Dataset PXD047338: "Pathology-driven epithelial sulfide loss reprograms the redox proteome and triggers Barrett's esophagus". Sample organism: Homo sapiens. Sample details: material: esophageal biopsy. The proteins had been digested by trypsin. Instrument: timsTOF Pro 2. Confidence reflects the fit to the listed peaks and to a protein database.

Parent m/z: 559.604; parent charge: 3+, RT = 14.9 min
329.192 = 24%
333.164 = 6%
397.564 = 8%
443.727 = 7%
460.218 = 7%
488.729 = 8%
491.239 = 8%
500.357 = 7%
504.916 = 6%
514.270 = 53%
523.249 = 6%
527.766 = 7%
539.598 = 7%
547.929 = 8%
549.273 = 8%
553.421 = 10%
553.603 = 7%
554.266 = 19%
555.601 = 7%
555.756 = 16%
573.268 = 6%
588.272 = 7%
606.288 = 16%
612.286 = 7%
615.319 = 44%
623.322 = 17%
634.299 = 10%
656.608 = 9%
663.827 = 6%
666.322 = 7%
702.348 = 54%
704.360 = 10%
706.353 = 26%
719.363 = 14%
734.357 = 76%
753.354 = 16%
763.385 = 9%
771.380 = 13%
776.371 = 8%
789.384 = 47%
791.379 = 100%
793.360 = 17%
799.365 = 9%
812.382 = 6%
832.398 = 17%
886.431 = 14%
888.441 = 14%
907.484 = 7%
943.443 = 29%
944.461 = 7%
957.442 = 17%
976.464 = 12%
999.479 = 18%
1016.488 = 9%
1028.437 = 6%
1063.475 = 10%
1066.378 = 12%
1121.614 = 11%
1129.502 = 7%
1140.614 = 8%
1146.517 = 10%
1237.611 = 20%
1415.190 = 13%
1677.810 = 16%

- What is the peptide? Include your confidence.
  FRTGSGQGPSSTGQPGR
Estimated probability: 0.99

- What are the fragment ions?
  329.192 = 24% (y3+)
333.164 = 6% (?)
397.564 = 8% (?)
443.727 = 7% (y9++)
460.218 = 7% (?)
488.729 = 8% (?)
491.239 = 8% (?)
500.357 = 7% (?)
504.916 = 6% (?)
514.270 = 53% (y5+)
523.249 = 6% (?)
527.766 = 7% (?)
539.598 = 7% (?)
547.929 = 8% (?)
549.273 = 8% (b5+)
553.421 = 10% (?)
553.603 = 7% (prec-H2O+++)
554.266 = 19% (?)
555.601 = 7% (?)
555.756 = 16% (?)
573.268 = 6% (b12-H2O++)
588.272 = 7% (?)
606.288 = 16% (b6+)
612.286 = 7% (?)
615.319 = 44% (y6+)
623.322 = 17% (?)
634.299 = 10% (?)
656.608 = 9% (?)
663.827 = 6% (?)
666.322 = 7% (?)
702.348 = 54% (y7+)
704.360 = 10% (?)
706.353 = 26% (?)
719.363 = 14% (?)
734.357 = 76% (b7+)
753.354 = 16% (?)
763.385 = 9% (a8+)
771.380 = 13% (y8-H2O+)
776.371 = 8% (?)
789.384 = 47% (y8+)
791.379 = 100% (b8+)
793.360 = 17% (?)
799.365 = 9% (?)
812.382 = 6% (?)
832.398 = 17% (?)
886.431 = 14% (y9+)
888.441 = 14% (b9+)
907.484 = 7% (?)
943.443 = 29% (y10+)
944.461 = 7% (?)
957.442 = 17% (b10-H2O+)
976.464 = 12% (?)
999.479 = 18% (?)
1016.488 = 9% (?)
1028.437 = 6% (?)
1063.475 = 10% (?)
1066.378 = 12% (?)
1121.614 = 11% (?)
1129.502 = 7% (?)
1140.614 = 8% (?)
1146.517 = 10% (b12-NH3+)
1237.611 = 20% (?)
1415.190 = 13% (?)
1677.810 = 16% (?)

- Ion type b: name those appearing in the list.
  b5, b6, b7, b8 and b9.

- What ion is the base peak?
  The peak at m/z 791.379 is the ion b8+, which here means the first 8 residues (FRTGSGQG), charge 1+.

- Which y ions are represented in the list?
  y3, y5, y6, y7, y8, y9 and y10.

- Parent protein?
  Protein AHNAK2 (AHNAK2, Q8IVF2), residues 328 to 344.